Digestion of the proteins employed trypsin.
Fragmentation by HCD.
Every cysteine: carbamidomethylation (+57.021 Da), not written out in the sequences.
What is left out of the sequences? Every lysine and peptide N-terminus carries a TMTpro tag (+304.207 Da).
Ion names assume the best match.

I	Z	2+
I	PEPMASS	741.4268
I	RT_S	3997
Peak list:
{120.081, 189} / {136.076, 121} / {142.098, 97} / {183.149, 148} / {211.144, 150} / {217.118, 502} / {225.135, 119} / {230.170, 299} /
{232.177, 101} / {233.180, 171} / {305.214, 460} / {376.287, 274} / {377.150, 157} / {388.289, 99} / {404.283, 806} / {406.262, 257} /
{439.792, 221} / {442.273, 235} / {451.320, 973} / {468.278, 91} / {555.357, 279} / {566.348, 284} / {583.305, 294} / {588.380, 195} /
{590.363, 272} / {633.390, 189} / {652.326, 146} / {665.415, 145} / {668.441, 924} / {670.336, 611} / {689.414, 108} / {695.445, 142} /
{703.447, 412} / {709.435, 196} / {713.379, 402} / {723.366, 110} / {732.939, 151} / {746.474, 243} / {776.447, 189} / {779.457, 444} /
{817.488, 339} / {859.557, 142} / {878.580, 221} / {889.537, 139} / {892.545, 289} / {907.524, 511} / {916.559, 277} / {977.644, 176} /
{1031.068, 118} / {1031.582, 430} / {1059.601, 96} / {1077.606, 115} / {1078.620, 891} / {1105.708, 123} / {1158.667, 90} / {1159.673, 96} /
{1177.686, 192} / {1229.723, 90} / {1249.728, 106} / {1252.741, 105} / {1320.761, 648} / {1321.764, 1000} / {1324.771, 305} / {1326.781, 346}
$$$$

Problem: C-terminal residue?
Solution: Threonine [T].

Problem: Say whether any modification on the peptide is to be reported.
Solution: No, none to report.

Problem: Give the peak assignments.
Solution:
217.118 y2
377.150 y3
442.273 b1
555.357 b2
668.441 b3
878.580 b5
439.792 b5^2+
977.644 b6
1105.708 b7
305.214 whole tag

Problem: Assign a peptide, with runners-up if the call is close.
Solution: HLLPLVQCPT
Posterior probability: 0.99
Alternatives: none in contention

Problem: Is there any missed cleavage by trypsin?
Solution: None.

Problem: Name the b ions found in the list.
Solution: b1, b2, b3, b5, b6 and b7.

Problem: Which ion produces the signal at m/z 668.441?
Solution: That peak, m/z 668.441, is b3: the first 3 residues (HLL), charge 1+.